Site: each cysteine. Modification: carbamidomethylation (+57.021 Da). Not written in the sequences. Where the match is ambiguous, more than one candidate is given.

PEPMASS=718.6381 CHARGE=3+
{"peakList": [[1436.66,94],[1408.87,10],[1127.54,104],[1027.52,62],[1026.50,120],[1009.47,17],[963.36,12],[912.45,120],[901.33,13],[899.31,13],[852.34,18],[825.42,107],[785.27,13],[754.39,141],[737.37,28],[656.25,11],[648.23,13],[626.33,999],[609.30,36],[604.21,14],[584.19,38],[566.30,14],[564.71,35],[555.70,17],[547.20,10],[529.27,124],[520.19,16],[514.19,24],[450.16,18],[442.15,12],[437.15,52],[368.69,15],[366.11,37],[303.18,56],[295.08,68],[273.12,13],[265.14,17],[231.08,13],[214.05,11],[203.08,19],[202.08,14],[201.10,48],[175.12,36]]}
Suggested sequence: MM(+15.99)SAM(+15.99)ANNQTNSSQPPEQR
Conf.: low
Next best: M(+15.99)MSAM(+15.99)ANNQTNSSQPPEQR (low); M(+15.99)M(+15.99)SAMANNQTNSSQPPEQR (very low)
Ions assigned, assuming the first: 626.33 = y5 | 754.39 = y6 | 529.27 = y4 | 303.18 = y2 | 437.15 = b4 | 584.19 = b5 | 366.11 = b3 | 609.30 = y5-NH3 | 175.12 = y1 | 265.14 = y4^2 | 520.19 = b5-CH4SO | 368.69 = y6-H2O^2 | 202.08 = int(NS)

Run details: Organisms in this study: Spodoptera frugiperda and Trichoplusia ni. The sample: strain: High Five; material: cells; extract: tryptic peptides, high pH reversed-phase prefractionated; method: MaxQuant Andromeda peak list, HCD FTMS. Proteolysis was carried out with trypsin. Note that fragments of known charge are reported as if singly charged.